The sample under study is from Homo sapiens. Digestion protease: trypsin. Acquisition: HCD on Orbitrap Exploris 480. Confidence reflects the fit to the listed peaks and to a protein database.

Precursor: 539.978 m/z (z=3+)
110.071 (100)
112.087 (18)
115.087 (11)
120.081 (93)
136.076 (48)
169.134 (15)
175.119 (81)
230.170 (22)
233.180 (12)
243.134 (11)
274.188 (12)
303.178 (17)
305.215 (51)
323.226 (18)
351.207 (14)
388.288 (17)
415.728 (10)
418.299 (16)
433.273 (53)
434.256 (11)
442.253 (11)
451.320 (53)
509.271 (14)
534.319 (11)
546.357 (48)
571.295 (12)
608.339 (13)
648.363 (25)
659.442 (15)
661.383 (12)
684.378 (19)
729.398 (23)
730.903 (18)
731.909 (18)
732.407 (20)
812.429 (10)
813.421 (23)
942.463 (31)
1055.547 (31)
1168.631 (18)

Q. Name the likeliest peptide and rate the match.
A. [+304.2071]-QLLEELERQR - 0.99

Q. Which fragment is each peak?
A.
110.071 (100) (?)
112.087 (18) (immonium R-NH3)
115.087 (11) (?)
120.081 (93) (?)
136.076 (48) (?)
169.134 (15) (?)
175.119 (81) (y1)
230.170 (22) (?)
233.180 (12) (?)
243.134 (11) (?)
274.188 (12) (?)
303.178 (17) (y2)
305.215 (51) (whole tag)
323.226 (18) (?)
351.207 (14) (y5++)
388.288 (17) (?)
415.728 (10) (y6++)
418.299 (16) (?)
433.273 (53) (b1)
434.256 (11) (?)
442.253 (11) (y3-NH3)
451.320 (53) (?)
509.271 (14) (?)
534.319 (11) (?)
546.357 (48) (b2)
571.295 (12) (y4-NH3)
608.339 (13) (?)
648.363 (25) (?)
659.442 (15) (b3)
661.383 (12) (?)
684.378 (19) (y5-NH3)
729.398 (23) (?)
730.903 (18) (?)
731.909 (18) (?)
732.407 (20) (?)
812.429 (10) (?)
813.421 (23) (y6-NH3)
942.463 (31) (y7-NH3)
1055.547 (31) (y8-NH3)
1168.631 (18) (y9-NH3)

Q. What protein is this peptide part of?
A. Arginine and glutamate-rich protein 1 (ARGLU1, Q9NWB6), residues 171 to 180.

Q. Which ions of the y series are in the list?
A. y1, y2, y5 and y6.

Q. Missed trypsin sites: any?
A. 1 found, after R8.